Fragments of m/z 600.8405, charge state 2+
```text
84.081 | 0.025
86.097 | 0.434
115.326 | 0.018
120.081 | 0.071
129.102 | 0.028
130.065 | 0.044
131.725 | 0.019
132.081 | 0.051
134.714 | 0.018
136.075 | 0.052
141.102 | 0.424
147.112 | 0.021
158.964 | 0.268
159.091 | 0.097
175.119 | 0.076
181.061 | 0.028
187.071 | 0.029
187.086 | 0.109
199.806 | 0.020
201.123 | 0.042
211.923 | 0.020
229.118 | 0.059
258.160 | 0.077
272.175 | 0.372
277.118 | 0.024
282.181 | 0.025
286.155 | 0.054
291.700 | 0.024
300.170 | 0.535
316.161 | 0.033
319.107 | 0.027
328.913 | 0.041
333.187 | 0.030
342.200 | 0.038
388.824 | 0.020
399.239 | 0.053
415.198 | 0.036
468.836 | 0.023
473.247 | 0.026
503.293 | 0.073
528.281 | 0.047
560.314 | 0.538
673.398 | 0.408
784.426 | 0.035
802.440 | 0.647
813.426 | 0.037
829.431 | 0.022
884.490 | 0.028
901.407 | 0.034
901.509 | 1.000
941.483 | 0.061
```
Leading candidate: LWVELGGLSAR
Confidence in the match: firm, 99%
Calculated monoisotopic mass: 1199.6663 Da
Precursor error: +0.2 ppm
Matched intensity: 75%
Bonds covered: 7 of 10
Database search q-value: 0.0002
Protein match: Protein translocase subunit SecY (secY, A0A060HJD1)
Residues: 373-383
Taxon: Nitrososphaera viennensis
Stretches of unproven order: L1-W2, G7-L8, S9-A10
Peak annotations: 901.509: y9; 802.440: y8; 560.314: y6; 300.170: b2; 86.097: imm(L/I); 673.398: y7; 272.175: a2; 159.091: imm(W); 258.160: internal WV-CO; 175.119: y1; 503.293: y5; 229.118: internal VE; 286.155: internal WV; 399.239: b3; 528.281: b4; 201.123: internal LS; 342.200: internal VEL; 415.198: internal WVE; 784.426: y8-H2O; 316.161: y3-NH3; 333.187: y3; 884.490: y9-NH3

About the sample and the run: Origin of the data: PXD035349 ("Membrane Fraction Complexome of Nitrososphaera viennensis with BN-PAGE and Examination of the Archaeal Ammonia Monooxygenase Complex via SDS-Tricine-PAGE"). Organism of origin: Nitrososphaera viennensis EN76. Proteins were cut into peptides with trypsin. Measurements were performed with Q Exactive HF as the instrument. Processing: isotope clusters collapsed and converted to charge 1; other peaks left as measured.